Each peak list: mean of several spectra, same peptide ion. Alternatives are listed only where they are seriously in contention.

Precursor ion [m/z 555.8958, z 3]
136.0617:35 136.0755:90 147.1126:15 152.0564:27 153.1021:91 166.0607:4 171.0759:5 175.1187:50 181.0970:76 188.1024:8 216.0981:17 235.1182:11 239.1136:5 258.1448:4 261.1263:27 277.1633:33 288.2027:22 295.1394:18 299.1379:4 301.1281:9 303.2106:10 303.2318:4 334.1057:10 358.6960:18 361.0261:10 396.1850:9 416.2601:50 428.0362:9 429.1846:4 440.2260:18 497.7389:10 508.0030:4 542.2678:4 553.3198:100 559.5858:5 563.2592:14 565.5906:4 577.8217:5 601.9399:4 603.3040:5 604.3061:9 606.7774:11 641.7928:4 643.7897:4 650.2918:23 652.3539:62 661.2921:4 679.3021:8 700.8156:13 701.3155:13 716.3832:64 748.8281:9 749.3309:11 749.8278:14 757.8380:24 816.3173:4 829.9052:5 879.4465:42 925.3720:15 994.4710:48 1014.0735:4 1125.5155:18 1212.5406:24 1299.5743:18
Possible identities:
- ANT(ph)SSMDYYHQLR	confident
PTMs: phosphorylation on T3; Bonds covered: 10 of 12; Protein match: Bifunctional aspartokinase/homoserine dehydrogenase 1 (thrA, P00561); Protein positions: 581-593; Organism: Escherichia coli
Ions assigned:
136.0617 35 n/a
136.0755 90 immonium Y
147.1126 15 n/a
152.0564 27 n/a
153.1021 91 n/a
166.0607 4 n/a
171.0759 5 n/a
175.1187 50 y1
181.0970 76 n/a
188.1024 8 n/a
216.0981 17 n/a
235.1182 11 n/a
239.1136 5 n/a
258.1448 4 n/a
261.1263 27 n/a
277.1633 33 y4++
288.2027 22 y2
295.1394 18 n/a
299.1379 4 n/a
301.1281 9 YH internal
303.2106 10 n/a
303.2318 4 n/a
334.1057 10 SMD internal
358.6960 18 y5++
361.0261 10 n/a
396.1850 9 n/a
416.2601 50 y3
428.0362 9 n/a
429.1846 4 YHQ internal
440.2260 18 y6++
497.7389 10 y7++
508.0030 4 n/a
542.2678 4 YHQL internal
553.3198 100 y4
559.5858 5 n/a
563.2592 14 y8++
565.5906 4 n/a
577.8217 5 n/a
601.9399 4 n/a
603.3040 5 n/a
604.3061 9 n/a
606.7774 11 y9++
641.7928 4 n/a
643.7897 4 n/a
650.2918 23 y10++
652.3539 62 n/a
661.2921 4 n/a
679.3021 8 n/a
700.8156 13 n/a
701.3155 13 n/a
716.3832 64 y5
748.8281 9 y12-H3PO4++
749.3309 11 y12-H3PO4++ isotope
749.8278 14 y12-H3PO4++ 2nd isotope
757.8380 24 n/a
816.3173 4 n/a
829.9052 5 n/a
879.4465 42 y6
925.3720 15 n/a
994.4710 48 y7
1014.0735 4 n/a
1125.5155 18 y8
1212.5406 24 y9
1299.5743 18 y10

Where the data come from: Sample species: Escherichia coli. The fragmentation method was HCD.